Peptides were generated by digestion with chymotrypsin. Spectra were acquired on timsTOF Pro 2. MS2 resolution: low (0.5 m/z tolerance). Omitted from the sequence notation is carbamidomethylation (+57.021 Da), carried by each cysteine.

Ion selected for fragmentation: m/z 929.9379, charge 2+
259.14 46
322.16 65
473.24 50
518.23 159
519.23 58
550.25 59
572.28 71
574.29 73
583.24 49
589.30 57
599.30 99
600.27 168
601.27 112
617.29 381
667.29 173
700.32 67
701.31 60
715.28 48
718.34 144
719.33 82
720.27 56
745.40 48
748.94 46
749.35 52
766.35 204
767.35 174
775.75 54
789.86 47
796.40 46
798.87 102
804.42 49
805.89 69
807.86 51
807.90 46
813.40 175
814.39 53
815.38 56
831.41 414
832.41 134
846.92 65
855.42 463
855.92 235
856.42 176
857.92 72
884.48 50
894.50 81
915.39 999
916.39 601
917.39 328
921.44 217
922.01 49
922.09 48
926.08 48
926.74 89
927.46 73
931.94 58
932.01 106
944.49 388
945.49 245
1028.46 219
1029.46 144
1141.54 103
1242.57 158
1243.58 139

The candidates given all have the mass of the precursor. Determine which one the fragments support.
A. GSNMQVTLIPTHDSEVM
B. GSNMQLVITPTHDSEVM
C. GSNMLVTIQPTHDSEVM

A, which is GSNMQVTLIPTHDSEVM. How many b and y ions does each candidate match? 13 for A, 7 for B and 6 for C.

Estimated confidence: near certain
Assigned peaks: 259.14 b3, 518.23 b5, 519.23 b5 13C, 589.30 a6, 599.30 b6-18, 600.27 b6-17, 617.29 b6, 700.32 b7-18, 718.34 b7, 719.33 b7 13C, 813.40 b8-18, 831.41 b8, 832.41 b8 13C, 855.42 b16^2, 857.92 y15^2, 915.39 y8, 916.39 y8 13C, 927.46 b9-17, 944.49 b9, 945.49 b9 13C, 1028.46 y9, 1029.46 y9 13C, 1141.54 y10, 1242.57 y11, 1243.58 y11 13C